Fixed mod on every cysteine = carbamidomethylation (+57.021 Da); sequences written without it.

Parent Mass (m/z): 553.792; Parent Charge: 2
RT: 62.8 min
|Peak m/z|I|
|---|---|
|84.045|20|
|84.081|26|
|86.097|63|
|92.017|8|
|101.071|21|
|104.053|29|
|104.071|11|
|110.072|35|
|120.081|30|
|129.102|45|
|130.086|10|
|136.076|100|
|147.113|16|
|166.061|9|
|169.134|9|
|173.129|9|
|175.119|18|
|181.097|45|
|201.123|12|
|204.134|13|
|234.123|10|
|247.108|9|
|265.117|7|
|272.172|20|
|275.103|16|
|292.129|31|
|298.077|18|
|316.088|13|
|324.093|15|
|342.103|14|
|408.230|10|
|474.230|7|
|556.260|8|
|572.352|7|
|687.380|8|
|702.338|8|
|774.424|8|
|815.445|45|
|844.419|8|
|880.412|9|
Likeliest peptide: YQPTIDEIK
Assignment confidence: 85%
Runners-up: something else (15%)
Elemental formula: C50H79N11O17 | Calculated mass: 1105.5655 Da | Share of listed intensity explained: 52% | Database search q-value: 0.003 | Taxon: Nematostella vectensis | Measured neutral mass: 1105.569 Da | Stretches of unproven order: Y1-Q2, P3-I8
Explained peaks: 147.113 y1, 815.445 y7, 408.230 y7(2+), 292.129 b2, 129.102 y1-H2O, 130.086 y1-NH3, 275.103 b2-NH3, 556.260 int(PTIDE), 84.045 immonium E-H2O, 84.081 immonium K-NH3, 86.097 immonium L/I, 101.071 immonium Q, 136.076 immonium Y

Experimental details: The sample was obtained from Nematostella vectensis. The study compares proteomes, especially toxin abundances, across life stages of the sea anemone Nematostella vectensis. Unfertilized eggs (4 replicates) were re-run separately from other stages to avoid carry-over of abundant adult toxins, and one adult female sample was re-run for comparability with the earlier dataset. Proteolysis was carried out with trypsin. Instrument: Q Exactive; fragmentation: HCD.